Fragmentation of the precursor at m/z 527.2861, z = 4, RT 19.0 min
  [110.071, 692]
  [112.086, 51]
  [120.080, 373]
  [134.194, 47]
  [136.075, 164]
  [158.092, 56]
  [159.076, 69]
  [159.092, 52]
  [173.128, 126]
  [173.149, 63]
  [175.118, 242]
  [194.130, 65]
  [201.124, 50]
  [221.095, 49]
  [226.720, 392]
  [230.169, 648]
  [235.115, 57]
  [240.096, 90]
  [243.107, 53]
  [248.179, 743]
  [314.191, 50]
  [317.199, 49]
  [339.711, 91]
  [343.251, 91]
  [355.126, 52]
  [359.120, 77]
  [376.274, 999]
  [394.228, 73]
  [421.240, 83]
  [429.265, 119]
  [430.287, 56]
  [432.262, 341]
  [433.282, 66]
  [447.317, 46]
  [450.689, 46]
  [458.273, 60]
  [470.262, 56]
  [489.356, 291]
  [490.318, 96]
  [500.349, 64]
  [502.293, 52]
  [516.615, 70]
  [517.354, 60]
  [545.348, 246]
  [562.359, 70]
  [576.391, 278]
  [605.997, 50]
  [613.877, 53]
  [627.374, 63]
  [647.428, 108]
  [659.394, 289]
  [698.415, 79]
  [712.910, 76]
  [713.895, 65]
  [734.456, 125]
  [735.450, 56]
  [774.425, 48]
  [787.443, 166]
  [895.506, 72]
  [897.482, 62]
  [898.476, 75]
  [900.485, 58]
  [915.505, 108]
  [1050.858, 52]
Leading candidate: [+229.1629]-TTLNQQQDDVSASLK[+229.1629]
Posterior probability: 0.90
Formula: C83[13C]8H154N22[15N]2O32 | Calculated monoisotopic mass: 2105.1370 Da | Share of listed intensity explained: 42% | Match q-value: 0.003 | Residues whose order the peaks leave open: T1-T2, Q7-V10
Fragment ions: 230.169 -> tag ion, 359.120 -> int QDD, 376.274 -> y1, 432.262 -> b2, 489.356 -> y2, 517.354 -> a3, 545.348 -> b3, 576.391 -> y3, 647.428 -> y4, 659.394 -> b4, 734.456 -> y5, 735.450 -> y5 iso1, 787.443 -> b5, 897.482 -> b6-H2O, 898.476 -> b6-NH3, 915.505 -> b6

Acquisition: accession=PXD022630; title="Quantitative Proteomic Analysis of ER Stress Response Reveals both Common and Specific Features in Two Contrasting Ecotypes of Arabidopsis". Sample origin: Arabidopsis thaliana. Experimental condition: material: whole seedlings. Enzyme used for proteolysis: trypsin. Which instrument and fragmentation? Q Exactive and HCD.